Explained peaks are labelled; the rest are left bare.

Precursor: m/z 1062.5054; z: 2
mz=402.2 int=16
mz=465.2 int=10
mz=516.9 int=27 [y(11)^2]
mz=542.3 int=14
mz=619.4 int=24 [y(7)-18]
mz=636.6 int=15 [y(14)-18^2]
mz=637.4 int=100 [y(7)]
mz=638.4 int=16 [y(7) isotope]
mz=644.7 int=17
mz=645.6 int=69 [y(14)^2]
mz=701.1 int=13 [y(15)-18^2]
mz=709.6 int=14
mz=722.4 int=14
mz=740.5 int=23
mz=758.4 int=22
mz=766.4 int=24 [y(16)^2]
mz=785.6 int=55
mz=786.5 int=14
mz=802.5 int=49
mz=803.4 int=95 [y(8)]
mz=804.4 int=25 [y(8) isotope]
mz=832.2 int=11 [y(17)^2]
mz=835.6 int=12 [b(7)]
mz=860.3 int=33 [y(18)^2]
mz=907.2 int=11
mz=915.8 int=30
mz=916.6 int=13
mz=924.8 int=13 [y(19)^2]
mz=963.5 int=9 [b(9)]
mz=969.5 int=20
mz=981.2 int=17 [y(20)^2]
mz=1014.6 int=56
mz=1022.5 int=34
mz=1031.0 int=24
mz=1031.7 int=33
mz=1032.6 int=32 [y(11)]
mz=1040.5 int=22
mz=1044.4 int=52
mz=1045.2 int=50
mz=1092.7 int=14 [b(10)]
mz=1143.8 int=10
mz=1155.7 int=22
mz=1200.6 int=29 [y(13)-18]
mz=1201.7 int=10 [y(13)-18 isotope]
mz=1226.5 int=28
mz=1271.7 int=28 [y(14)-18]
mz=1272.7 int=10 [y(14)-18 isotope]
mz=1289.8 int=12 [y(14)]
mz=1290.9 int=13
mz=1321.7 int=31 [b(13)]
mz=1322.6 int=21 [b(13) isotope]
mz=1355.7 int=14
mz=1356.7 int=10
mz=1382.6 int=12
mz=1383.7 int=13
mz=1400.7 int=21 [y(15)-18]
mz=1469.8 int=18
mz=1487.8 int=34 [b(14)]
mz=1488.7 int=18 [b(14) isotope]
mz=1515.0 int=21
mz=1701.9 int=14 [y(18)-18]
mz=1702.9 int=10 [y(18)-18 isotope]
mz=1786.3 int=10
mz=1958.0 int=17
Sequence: YLQGMLEAGEGGDR[+10.0083]PGSGGPR[+10.0083]
Estimated confidence: 99%
Not ruled out: none
Mods: a heavy SILAC label on R14 and a heavy SILAC label on R21; Molecular formula: C75[13C]12H138N20[15N]8O31S; Theoretical neutral mass: 2122.9969 Da; Mass error: -0.3 ppm; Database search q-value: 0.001; Observed mass: 2122.996 Da; Order taken from the database: L6-E7, A8-G9, G11-D13, P15-R21

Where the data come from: Organism: Mus musculus. The study asks which proteins lie close to the filamin-C (FLNc) Ig-like domains 18-21, including its unique insert, in contracting mouse myotubes, using quantitative BioID. SILAC-labelled C2 myotubes expressing BirA* alone, BirA*-FLNc d18-21 with biotin, or BirA*-FLNc d18-21 without biotin were mixed 1:1:1 before streptavidin pull-down. Conditions of this sample: strain: C2; material: myotubes; treatment: electrical pulse stimulation 4 h; time: differentiation day 4; extract: streptavidin pull-down of biotinylated proteins; mixed conditions: BirA* control, BirA*-FLNc d18-21 with biotin, BirA*-FLNc d18-21 without biotin. The peptides result from digestion with trypsin. Spectra from LTQ Orbitrap Elite. Expect fragment mass errors of up to 0.5 m/z.